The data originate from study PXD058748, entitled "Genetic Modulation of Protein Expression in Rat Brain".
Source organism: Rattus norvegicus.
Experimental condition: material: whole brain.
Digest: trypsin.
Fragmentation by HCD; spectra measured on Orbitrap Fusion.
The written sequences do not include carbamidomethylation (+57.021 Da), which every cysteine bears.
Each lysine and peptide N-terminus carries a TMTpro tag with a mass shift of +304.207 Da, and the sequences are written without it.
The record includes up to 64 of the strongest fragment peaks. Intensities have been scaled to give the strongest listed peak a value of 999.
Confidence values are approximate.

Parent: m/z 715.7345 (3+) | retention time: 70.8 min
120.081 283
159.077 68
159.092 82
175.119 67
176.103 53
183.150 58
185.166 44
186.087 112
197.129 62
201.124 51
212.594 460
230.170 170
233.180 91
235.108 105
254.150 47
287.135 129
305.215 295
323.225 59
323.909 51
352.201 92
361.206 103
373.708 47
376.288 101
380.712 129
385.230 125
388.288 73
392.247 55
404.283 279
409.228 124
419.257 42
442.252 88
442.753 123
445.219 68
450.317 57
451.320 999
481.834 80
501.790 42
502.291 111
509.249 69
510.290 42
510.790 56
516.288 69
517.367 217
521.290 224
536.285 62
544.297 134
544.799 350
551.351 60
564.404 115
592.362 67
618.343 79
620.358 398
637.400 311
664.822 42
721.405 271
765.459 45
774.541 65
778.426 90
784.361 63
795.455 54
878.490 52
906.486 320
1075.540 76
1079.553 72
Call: SEVTGQLVDFQWK
P(correct): 0.99
Runners-up: none
Mass error: +2.5 ppm | Bond coverage: 9 of 12 | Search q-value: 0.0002 | Protein match: COMM domain-containing protein 6 (Commd6, D4A8E7) | Residues: 36-48 | Precursor neutral mass: 2144.182 Da | Order not shown by the fragments: L7-F10
Annotated peaks:
y1	451.320
y2	637.400
y3	765.459
b1	392.247
b2	521.290
b3	620.358
b4	721.405
b5	778.426
b6	906.486
a3	592.362
a6	878.490
int. TGQ	287.135
imm(F)	120.081
imm(W)	159.092
tag ion	305.215